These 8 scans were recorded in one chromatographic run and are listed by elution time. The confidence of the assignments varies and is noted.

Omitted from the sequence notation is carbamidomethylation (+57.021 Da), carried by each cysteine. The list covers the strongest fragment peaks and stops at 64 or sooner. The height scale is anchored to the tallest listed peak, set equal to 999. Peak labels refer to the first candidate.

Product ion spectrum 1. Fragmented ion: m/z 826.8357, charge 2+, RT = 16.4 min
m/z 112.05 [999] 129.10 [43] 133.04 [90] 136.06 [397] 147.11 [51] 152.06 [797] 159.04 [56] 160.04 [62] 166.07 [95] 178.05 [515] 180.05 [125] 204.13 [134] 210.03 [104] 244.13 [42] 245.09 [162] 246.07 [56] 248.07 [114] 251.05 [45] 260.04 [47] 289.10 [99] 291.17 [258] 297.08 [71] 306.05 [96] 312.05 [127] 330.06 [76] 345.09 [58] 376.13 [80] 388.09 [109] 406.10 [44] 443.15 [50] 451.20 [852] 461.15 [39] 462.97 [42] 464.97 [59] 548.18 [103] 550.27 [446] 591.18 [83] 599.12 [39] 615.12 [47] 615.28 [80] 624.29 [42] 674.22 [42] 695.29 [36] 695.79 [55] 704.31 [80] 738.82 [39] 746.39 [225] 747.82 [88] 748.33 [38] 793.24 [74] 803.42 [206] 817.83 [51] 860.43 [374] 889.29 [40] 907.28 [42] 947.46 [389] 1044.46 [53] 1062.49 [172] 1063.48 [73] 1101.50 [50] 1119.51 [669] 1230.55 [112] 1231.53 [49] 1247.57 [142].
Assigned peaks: 129.10 y1-H2O; 133.04 immonium C(cam); 147.11 y1; 159.04 b1; 204.13 y2; 246.07 b2; 248.07 int(SC); 289.10 int(CQ); 291.17 y3; 376.13 int(SCQ); 388.09 b3-H2O; 406.10 b3; 451.20 y4; 461.15 int(CQGD); 550.27 y5; 591.18 b5; 615.28 y13-H2O++; 624.29 y13++; 695.29 y14-H2O++; 695.79 y14-NH3++; 704.31 y14++; 738.82 y15-H2O++; 746.39 y7; 747.82 y15++; 793.24 b7; 803.42 y8; 817.83 precursor-H2O++; 860.43 y9; 907.28 b9; 947.46 y10; 1062.49 y11; 1101.50 y12-H2O; 1119.51 y12; 1230.55 y13-NH3; 1247.57 y13
Potential peptides:
1) (carb)-DSCQGDSGGPVVCSGK	likely, 75%
Observed mass: 1651.657 Da

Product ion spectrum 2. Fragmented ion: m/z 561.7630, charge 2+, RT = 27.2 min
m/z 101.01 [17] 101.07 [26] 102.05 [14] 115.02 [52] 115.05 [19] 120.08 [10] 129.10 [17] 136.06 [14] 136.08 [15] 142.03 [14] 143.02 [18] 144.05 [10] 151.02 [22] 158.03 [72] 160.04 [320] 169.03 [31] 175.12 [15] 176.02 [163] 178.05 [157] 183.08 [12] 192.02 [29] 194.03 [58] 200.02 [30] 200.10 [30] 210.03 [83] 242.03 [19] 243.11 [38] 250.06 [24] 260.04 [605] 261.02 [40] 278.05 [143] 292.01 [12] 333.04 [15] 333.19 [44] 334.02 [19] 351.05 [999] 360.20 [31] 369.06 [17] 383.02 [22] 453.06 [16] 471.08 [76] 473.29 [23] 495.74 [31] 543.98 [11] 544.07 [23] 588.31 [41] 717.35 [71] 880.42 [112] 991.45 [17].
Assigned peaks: 101.07 immonium Q; 102.05 immonium E; 115.05 b1; 136.08 immonium Y; 175.12 y1; 243.11 b2; 360.20 y3; 473.29 y4; 495.74 y8-H2O++; 588.31 y5; 717.35 y6; 880.42 y7; 991.45 y8-NH3
Potential peptides:
1) (carb)-AQYEDIANR	toss-up, 40%
Observed mass: 1121.511 Da

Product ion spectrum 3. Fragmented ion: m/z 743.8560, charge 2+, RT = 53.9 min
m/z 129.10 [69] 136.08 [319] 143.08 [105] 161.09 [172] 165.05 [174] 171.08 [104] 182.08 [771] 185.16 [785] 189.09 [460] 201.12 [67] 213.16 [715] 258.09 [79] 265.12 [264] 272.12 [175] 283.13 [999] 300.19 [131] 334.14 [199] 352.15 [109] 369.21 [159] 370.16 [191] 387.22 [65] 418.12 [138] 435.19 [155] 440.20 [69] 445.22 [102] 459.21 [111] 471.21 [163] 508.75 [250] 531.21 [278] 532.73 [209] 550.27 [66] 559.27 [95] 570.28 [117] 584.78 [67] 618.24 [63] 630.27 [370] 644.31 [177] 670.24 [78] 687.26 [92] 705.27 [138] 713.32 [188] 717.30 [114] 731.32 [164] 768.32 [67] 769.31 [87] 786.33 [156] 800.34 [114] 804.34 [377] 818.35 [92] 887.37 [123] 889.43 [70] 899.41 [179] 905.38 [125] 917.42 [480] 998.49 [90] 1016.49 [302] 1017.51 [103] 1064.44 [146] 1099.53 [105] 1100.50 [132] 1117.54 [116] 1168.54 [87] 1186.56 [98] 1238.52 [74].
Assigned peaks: 136.08 immonium Y; 161.09 int(TS-CO); 171.08 int(TS-H2O); 182.08 y1; 185.16 a2; 189.09 int(TS); 201.12 int(VT); 213.16 b2; 258.09 int(PC); 265.12 y2-H2O; 272.12 int(SSP); 283.13 y2; 300.19 b3; 352.15 y3-H2O; 369.21 b4-H2O; 370.16 y3; 387.22 b4; 418.12 int(PCC); 471.21 y4; 531.21 int(PCCI); 570.28 y5; 630.27 int(PCCIV); 644.31 b6; 731.32 int(PCCIVT); 786.33 b7-H2O; 804.34 b7; 889.43 a8; 899.41 b8-H2O; 917.42 b8; 998.49 b9-H2O; 1016.49 b9; 1099.53 b10-H2O; 1117.54 b10; 1186.56 b11-H2O
Potential peptides:
1) LVSSPCCIVTSTY	near certain, 99%
Monoisotopic mass: 1485.6844 Da; Share of listed intensity explained: 72%; Observed mass: 1485.697 Da

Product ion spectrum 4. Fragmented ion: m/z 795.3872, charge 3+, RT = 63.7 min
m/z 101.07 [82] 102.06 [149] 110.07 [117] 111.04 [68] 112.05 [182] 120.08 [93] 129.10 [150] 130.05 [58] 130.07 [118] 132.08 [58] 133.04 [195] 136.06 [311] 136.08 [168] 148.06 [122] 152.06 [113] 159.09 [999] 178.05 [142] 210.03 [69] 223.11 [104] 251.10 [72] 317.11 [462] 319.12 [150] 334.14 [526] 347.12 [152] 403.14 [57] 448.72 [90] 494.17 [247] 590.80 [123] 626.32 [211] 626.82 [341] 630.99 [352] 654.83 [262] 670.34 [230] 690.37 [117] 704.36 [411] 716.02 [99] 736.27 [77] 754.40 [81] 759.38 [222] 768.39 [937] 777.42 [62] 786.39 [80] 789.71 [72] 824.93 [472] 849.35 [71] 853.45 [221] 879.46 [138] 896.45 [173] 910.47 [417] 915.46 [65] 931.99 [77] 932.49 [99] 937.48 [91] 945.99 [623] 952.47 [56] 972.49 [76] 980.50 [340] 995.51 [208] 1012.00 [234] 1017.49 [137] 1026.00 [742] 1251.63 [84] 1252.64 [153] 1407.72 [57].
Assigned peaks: 101.07 immonium Q; 102.06 immonium E; 110.07 immonium H; 130.05 y1-H2O; 133.04 immonium C(cam); 148.06 y1; 159.09 immonium W; 319.12 int(CW-CO); 334.14 y2; 347.12 int(CW); 403.14 int(GNAC); 448.72 b7++; 494.17 y3; 590.80 b10++; 626.32 b11++; 654.83 b12++; 704.36 b13++; 759.38 b6; 768.39 b14++; 789.71 precursor-NH3+++; 824.93 b15++; 849.35 y7; 853.45 b16++; 896.45 b7; 910.47 b17++; 937.48 b18-NH3++; 945.99 b18++; 995.51 b8; 1017.49 b19-NH3++; 1026.00 b19++; 1251.63 b11; 1407.72 b13
Potential peptides:
1) RECISIHVGQAGVQIGNACWE	near certain, 99%
Monoisotopic mass: 2383.1161 Da; Share of listed intensity explained: 64%; Observed mass: 2383.140 Da

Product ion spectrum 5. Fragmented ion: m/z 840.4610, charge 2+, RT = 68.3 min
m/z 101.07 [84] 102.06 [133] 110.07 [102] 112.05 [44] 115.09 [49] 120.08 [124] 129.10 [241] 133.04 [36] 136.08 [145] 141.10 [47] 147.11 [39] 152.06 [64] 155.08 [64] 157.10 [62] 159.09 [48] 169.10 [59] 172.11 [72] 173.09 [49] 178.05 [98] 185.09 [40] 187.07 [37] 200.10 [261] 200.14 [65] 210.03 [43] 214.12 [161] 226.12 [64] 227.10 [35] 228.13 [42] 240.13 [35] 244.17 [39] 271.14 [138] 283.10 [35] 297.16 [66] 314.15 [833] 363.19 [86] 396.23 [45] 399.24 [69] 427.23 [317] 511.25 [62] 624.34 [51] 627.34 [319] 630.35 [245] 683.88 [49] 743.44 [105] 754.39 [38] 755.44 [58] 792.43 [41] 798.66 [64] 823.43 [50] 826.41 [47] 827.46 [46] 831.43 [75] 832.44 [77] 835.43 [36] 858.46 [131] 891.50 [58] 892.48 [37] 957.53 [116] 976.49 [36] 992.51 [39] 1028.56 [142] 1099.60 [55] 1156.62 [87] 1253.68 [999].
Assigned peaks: 102.06 immonium E; 129.10 y1-H2O; 141.10 int(PA-CO); 147.11 y1; 155.08 int(PG); 169.10 int(PA); 172.11 a2; 200.10 b2; 200.14 int(NL-CO); 214.12 int(VN); 226.12 int(PGA); 228.13 int(NL); 297.16 int(PGAA); 314.15 b3; 363.19 y3; 399.24 a4; 427.23 b4; 511.25 int(PGAAVD); 627.34 y13++; 630.35 y6; 683.88 y14++; 743.44 y7; 858.46 y8; 957.53 y9; 1028.56 y10; 1099.60 y11; 1156.62 y12; 1253.68 y13
Potential peptides:
1) (carb)-GVNLPGAAVDLPAVSEK	very likely, 85%
Monoisotopic mass: 1678.8890 Da; Share of listed intensity explained: 70%; Species: Homo sapiens; Observed mass: 1678.907 Da

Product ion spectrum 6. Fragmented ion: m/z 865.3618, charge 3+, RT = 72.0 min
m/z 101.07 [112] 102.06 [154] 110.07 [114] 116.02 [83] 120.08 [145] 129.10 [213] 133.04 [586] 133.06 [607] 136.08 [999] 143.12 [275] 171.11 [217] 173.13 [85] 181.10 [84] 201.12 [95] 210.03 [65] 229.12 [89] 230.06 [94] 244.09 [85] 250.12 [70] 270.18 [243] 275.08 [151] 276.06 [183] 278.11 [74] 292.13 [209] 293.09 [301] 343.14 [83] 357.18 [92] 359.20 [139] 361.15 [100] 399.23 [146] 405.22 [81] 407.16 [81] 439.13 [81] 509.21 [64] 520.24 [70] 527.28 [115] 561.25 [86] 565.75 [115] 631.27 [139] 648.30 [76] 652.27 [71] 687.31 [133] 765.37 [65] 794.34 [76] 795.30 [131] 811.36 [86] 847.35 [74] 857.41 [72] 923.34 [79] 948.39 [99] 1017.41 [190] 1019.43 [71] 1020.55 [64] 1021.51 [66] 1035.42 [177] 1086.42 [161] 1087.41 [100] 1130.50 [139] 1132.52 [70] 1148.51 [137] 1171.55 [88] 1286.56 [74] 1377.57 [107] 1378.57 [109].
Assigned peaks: 101.07 immonium Q; 102.06 immonium E; 133.04 immonium C(cam); 133.06 y1; 136.08 immonium Y; 143.12 a2; 171.11 b2; 173.13 int(SI-CO); 201.12 int(SI); 229.12 int(VE); 270.18 b3; 275.08 y2-H2O; 276.06 y2-NH3; 292.13 int(YQ); 293.09 y2; 343.14 int(SIC-H2O); 361.15 int(SIC); 399.23 b4; 405.22 int(LYQ); 439.13 y3-NH3; 527.28 b5; 687.31 b6; 795.30 y6; 847.35 b7; 948.39 b8; 1017.41 b9-H2O; 1035.42 b9; 1086.42 y8; 1130.50 b10-H2O; 1148.51 b10; 1286.56 y10; 1377.57 b12-H2O; 1378.57 b12-NH3
Potential peptides:
1) GIVEQCCTSICSLYQLEN(-nh3)YCN	toss-up, 60%
Observed mass: 2593.064 Da

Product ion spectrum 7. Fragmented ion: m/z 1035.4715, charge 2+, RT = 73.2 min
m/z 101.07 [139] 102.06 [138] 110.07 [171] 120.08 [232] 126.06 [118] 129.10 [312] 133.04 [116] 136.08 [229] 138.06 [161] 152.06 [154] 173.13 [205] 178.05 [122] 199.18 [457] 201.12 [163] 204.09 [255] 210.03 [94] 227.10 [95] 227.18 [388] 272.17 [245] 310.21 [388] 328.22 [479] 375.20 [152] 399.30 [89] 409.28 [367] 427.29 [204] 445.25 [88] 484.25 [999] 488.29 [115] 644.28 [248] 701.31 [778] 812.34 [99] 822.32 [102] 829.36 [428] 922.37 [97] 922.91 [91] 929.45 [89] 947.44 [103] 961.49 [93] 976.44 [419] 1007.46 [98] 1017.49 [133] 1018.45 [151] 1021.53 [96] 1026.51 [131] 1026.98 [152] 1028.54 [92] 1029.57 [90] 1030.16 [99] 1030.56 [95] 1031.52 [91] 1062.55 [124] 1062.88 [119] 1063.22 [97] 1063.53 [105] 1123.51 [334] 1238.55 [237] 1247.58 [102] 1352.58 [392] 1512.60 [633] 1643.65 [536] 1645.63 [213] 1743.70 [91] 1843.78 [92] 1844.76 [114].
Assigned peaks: 101.07 immonium Q; 120.08 immonium F; 133.04 immonium C(cam); 173.13 int(TV-CO); 199.18 a2; 201.12 int(TV); 227.18 b2; 272.17 y2; 310.21 b3-H2O; 328.22 b3; 399.30 a4; 409.28 b4-H2O; 427.29 b4; 484.25 y4; 644.28 y5; 701.31 y6; 812.34 y7-NH3; 822.32 y13++; 829.36 y7; 922.37 y15++; 947.44 b8; 976.44 y8; 1123.51 y9; 1238.55 y10; 1352.58 y11; 1512.60 y12; 1643.65 y13; 1843.78 y15; 1844.76 y15 iso1
Potential peptides:
1) LITVMCNDFFQGCPDRP	near certain, 99%
Monoisotopic mass: 2068.9169 Da; Share of listed intensity explained: 67%; Species: Homo sapiens; Observed mass: 2068.928 Da

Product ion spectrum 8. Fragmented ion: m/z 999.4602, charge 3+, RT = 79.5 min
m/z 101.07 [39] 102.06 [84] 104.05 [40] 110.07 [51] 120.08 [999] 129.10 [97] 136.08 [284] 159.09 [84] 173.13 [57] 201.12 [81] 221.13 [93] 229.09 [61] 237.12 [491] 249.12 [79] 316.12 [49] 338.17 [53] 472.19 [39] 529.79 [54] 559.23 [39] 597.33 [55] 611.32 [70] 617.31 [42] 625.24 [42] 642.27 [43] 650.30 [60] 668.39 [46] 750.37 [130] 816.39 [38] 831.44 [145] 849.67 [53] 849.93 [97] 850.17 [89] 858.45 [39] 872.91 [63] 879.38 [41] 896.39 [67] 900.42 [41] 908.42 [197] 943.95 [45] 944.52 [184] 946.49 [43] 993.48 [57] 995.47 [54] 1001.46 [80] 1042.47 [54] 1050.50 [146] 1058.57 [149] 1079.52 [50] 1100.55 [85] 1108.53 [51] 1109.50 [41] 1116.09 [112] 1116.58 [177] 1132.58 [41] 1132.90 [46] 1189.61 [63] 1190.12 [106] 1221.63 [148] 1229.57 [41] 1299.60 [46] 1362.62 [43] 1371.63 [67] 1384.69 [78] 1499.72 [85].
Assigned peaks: 104.05 immonium M; 120.08 immonium F; 136.08 immonium Y; 159.09 immonium W; 173.13 a2; 201.12 b2; 221.13 int(TF-CO); 229.09 int(NN); 237.12 y2; 249.12 int(TF); 338.17 y3; 472.19 int(GWNN); 529.79 b9++; 611.32 b10++; 750.37 b12++; 831.44 b7; 872.91 b14++; 896.39 y8; 908.42 b15++; 943.95 b16++; 944.52 b8; 995.47 y9; 1001.46 b17++; 1042.47 b18-NH3++; 1058.57 b9; 1079.52 b19++; 1221.63 b10; 1229.57 b21++; 1371.63 b24-H2O++; 1384.69 b11; 1499.72 b12
Potential peptides:
1) ISPDRVYINYYDMNAAN(deam)VGWNNSTFA	toss-up, 55%
2) ISPDRVYINYYDMNAANVGWNNSTFA picked at isotope +1	long shot, 35%
A deamidated peptide is hard to tell from a heavier isotope of the unmodified one.
Species: Homo sapiens; Observed mass: 2995.359 Da

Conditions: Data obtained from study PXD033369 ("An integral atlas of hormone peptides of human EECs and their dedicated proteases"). Biological source: Homo sapiens. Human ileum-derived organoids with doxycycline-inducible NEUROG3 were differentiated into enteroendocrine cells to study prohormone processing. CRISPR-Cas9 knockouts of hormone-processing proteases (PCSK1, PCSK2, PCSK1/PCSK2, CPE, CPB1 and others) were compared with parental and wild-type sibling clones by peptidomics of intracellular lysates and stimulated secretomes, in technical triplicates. Digest: trypsin. The experiment used Orbitrap Exploris 480 as its mass spectrometer.